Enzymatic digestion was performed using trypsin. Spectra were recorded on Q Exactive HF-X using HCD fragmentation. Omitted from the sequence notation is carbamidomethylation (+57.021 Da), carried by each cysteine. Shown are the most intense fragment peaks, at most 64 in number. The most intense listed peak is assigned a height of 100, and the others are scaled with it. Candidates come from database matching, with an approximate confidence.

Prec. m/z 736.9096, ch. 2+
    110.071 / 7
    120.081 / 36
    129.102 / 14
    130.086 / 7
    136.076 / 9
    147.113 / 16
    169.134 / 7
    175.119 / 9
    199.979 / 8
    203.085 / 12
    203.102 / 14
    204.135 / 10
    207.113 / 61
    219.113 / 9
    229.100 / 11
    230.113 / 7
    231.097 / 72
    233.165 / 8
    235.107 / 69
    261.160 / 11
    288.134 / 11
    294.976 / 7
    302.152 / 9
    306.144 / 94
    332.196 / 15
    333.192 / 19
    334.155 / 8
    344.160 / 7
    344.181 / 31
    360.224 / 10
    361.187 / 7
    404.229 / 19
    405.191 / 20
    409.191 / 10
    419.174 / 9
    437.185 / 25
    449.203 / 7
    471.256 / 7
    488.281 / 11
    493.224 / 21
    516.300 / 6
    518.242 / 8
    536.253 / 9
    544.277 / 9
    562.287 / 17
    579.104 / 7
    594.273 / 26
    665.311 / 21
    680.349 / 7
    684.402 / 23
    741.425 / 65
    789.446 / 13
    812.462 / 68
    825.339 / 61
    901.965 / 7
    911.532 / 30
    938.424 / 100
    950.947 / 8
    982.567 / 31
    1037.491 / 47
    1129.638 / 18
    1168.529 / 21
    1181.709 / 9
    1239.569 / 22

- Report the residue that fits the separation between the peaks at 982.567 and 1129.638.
  A residue mass of 147.068, that of phenylalanine (F), matches the observed gap of 147.071.

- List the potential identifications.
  {"TEIFAVAGPVQNVK": "confident"}

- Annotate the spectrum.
  imm. F (120.08) | y1-H2O (129.10) | y1-NH3 (130.09) | y1 (147.11) | a2 (203.10) | b2 (231.10) | internal IFA (332.20) | b3 (344.18) | y3 (360.22) | y4-NH3 (471.26) | y4 (488.28) | b5-H2O (544.28) | b5 (562.29) | y6 (684.40) | y7 (741.43) | y8 (812.46) | y9 (911.53) | y10 (982.57) | y11 (1129.64)

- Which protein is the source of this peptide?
  Polyadenylate-binding protein (A0A0F7ST56), residues 343 to 356.

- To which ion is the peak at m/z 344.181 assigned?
  m/z 344.181 corresponds to b3, i.e. the first 3 residues (TEI), charge 1+.

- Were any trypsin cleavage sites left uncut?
  The peptide contains none.